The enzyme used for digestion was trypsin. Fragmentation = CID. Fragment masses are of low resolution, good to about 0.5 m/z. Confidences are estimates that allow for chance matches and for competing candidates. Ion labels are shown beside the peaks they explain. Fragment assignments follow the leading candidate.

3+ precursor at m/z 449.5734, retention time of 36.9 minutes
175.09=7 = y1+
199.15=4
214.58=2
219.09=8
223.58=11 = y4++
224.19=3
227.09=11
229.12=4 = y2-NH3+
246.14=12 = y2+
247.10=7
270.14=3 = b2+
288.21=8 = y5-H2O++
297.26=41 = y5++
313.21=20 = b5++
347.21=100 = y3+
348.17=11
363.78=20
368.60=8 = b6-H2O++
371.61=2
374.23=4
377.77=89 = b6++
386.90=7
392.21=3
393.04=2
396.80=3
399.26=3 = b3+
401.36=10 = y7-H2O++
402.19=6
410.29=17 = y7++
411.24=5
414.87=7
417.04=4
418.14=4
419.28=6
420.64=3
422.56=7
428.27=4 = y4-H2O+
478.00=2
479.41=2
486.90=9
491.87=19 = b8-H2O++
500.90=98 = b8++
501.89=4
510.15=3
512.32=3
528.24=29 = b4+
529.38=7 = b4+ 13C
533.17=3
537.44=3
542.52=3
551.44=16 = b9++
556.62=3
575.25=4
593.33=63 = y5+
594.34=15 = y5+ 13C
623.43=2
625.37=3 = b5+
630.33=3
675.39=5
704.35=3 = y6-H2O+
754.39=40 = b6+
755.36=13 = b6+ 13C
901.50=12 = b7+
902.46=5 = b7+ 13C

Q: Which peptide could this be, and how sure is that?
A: LREEPEFVTAR
Assignment confidence: high

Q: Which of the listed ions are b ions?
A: b2, b3, b4, b5, b6, b7, b8 and b9.

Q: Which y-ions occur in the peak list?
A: y1, y2, y3, y4, y5 and y7.

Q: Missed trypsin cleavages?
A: After R2; 1 in total.

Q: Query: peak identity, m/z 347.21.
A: You are looking at y3+ at m/z 347.21, which corresponds to the last 3 residues (TAR), charge 1+.